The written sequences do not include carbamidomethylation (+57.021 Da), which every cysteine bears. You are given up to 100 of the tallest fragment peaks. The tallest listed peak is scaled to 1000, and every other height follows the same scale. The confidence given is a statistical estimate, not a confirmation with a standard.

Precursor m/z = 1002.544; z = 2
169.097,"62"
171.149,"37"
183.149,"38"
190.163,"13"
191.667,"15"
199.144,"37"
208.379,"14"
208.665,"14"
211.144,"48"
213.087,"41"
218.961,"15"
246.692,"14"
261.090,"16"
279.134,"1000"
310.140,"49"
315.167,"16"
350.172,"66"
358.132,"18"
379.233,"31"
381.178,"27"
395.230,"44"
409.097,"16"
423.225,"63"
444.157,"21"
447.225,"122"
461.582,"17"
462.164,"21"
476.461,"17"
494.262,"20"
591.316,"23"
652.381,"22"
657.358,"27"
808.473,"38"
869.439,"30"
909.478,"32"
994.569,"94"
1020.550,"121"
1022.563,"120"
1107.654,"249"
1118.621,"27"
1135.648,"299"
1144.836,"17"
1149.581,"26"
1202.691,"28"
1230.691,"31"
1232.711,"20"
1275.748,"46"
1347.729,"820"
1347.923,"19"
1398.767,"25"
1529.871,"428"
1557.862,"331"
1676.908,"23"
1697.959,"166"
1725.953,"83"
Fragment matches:
y2+: 279.134
y3+: 350.172
y4+: 447.225
y6+: 657.358
y8+: 869.439
y15+: 1676.908
b2+: 199.144
b6+: 652.381
b8+: 909.478
b9+: 1022.563
b10+: 1135.648
b11+: 1232.711
b12+: 1347.729
b14+: 1557.862
b16+: 1725.953
b10-NH3+: 1118.621
a2+: 171.149
a9+: 994.569
a10+: 1107.654
a14+: 1529.871
a16+: 1697.959
int(PA): 169.097
int(LP-CO): 183.149
int(LP): 211.144
int(PD): 213.087
int(PDP): 310.140
int(PLPA): 379.233
int(LPDP): 423.225
int(PDPLPA): 591.316
Proposed sequence: VVEPAREQLLPDPLPAPY
How sure: high, 99%
Modifications: none | Matched intensity: 87% | Cleavages seen: 11 of 17 | Precursor neutral mass: 2003.073 Da | Residues the ladder does not order: P4-R6, E7-Q8, P13-L14, P17-Y18

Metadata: Sample source (organism): Caenorhabditis elegans. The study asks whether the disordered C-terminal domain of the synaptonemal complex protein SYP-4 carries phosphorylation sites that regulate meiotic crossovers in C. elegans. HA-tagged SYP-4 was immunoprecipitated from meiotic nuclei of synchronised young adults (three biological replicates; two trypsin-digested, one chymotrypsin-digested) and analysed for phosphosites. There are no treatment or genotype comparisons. The protein sample was treated with chymotrypsin for digestion.